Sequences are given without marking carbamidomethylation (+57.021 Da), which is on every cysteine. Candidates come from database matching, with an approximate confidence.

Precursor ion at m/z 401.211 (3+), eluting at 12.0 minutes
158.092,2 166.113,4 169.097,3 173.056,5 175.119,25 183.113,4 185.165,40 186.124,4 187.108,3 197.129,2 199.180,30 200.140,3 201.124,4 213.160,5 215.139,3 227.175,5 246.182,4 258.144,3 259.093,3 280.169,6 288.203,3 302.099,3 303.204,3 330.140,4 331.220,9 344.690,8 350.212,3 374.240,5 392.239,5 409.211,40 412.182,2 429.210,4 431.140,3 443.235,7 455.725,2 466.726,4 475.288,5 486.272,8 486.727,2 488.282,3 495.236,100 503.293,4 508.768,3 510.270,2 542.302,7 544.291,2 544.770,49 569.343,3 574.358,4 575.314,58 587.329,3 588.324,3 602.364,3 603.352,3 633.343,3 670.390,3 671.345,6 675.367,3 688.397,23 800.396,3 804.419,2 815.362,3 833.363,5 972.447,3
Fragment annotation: 158.09: y1-NH3+; 166.11: y2++; 173.06: internal-GD; 175.12: y1+; 185.17: a2+; 213.16: b2+; 259.09: internal-EE; 280.17: y4++; 302.10: internal-GDE; 331.22: y2+; 344.69: y5++; 409.21: y6++; 431.14: internal-GDEE; 443.24: y3-NH3+; 466.73: y7++; 486.73: y8-NH3++; 495.24: y8++; 542.30: y4-NH3+; 544.77: y9++; 671.35: y5-NH3+; 800.40: y6-NH3+
Best hit: LVGDEEVERR (99%)
Calculated mass: 1200.6099 Da
Matched intensity: 57%
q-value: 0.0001
Observed mass: 1200.611 Da
Order not fixed by the main ion series: V7-E8

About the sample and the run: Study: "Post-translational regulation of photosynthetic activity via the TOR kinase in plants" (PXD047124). Taxon: Nicotiana benthamiana. Sample details: material: leaf; treatment: biotin labelling; extract: streptavidin enrichment of biotinylated proteins. For digestion, trypsin was used. The mass spectrometer used was Q Exactive, with HCD as the fragmentation method.